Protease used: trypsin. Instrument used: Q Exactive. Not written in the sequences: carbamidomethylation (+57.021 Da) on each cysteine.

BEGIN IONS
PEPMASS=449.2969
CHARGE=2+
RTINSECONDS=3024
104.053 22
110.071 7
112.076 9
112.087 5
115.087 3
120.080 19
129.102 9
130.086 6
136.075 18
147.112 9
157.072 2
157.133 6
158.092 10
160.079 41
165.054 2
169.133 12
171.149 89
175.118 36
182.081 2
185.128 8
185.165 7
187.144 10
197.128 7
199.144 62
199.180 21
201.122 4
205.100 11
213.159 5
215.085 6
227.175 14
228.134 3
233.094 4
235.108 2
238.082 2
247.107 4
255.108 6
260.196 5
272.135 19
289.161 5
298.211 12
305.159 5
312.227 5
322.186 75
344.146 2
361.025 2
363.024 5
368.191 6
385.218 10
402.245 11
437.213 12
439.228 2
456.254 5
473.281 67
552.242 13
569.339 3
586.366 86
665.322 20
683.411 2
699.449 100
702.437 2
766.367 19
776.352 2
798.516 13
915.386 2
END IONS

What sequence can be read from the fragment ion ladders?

Precursor record: m/z 449.2969 | charge 2+ | neutral mass 896.579 Da.

y series, reading in from the C-terminus, initial value water plus a proton (19.018):
y1 175.118: +156.100 = R
y2 289.161: +114.043 = N
y3 402.245: +113.084 = L/I
y4 473.281: +71.036 = A
y5 586.366: +113.085 = L/I
y6 699.449: +113.083 = L/I
y7 798.516: +99.067 = V
Taking the last y ion from MH+ leaves 99.07 = V

b-ion ladder, read starting at the N-terminus, from a single proton (1.007):
b2 199.144: +198.137 = possibly V + V
b3 312.227: +113.083 = L/I

The sequence assigned to this spectrum is VVILALNR, and its computed mass is 896.581 Da. Telling L from I takes more than these masses.

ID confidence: high, 99%
Peak assignments: y1 = 175.118; y2 = 289.161; y3 = 402.245; y4 = 473.281; y5 = 586.366; y6 = 699.449; y7 = 798.516; b2 = 199.144; b3 = 312.227; y1-NH3 = 158.092; y2-NH3 = 272.135; y3-NH3 = 385.218; y4-NH3 = 456.254; y5-NH3 = 569.339; a2 = 171.149; internal-LA-CO = 157.133; internal-LA = 185.128; internal-VI-CO = 185.165; internal-IL-CO = 199.180; internal-VI = 213.159; internal-IL = 227.175; internal-LN = 228.134; internal-ILA = 298.211; immonium R-NH3 = 112.087